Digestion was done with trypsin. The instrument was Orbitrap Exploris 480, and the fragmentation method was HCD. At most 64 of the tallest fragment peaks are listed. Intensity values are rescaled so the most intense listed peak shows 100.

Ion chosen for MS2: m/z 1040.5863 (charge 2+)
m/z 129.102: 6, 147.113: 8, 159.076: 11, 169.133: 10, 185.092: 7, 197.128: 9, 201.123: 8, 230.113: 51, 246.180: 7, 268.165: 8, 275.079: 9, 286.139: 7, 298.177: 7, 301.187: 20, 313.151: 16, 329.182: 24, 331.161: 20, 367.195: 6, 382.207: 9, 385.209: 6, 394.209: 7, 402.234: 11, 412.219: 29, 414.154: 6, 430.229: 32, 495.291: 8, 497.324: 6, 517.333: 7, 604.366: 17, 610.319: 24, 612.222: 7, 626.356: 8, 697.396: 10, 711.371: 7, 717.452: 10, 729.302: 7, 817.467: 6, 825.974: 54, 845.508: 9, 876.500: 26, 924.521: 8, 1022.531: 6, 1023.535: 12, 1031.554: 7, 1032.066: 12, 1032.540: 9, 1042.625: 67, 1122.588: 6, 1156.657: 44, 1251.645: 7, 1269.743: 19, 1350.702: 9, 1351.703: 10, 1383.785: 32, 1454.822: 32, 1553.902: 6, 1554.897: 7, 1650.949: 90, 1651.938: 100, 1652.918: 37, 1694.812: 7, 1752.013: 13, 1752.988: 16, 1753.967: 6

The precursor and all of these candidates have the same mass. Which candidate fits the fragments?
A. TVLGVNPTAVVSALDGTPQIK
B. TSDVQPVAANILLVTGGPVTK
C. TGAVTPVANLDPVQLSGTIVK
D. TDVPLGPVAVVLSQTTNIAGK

Best fit: C
b and y ions matched to peaks: 2 for A, 1 for B, 22 for C and 2 for D.

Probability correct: 0.99
Assigned peaks:
147.11 y1
246.18 y2
517.33 y5
604.37 y6
717.45 y7
845.51 y8
1156.66 y11
1269.74 y12
1383.79 y13
1454.82 y14
1553.90 y15
1650.95 y16
825.97 y16 2+
1752.01 y17
876.50 y17 2+
159.08 b2
230.11 b3
329.18 b4
430.23 b5
626.36 b7
697.40 b8
924.52 b10
129.10 y1-H2O
817.47 y16-NH3 2+
412.22 b5-H2O
301.19 a4
402.23 a5
1032.07 parent-NH3 2+
169.13 PV-CO internal
197.13 PV internal
201.12 VT internal
268.17 PVA internal
298.18 VTP internal
382.21 PVAN internal
495.29 PVANL internal
610.32 PVANLD internal
1554.90 y15 M+1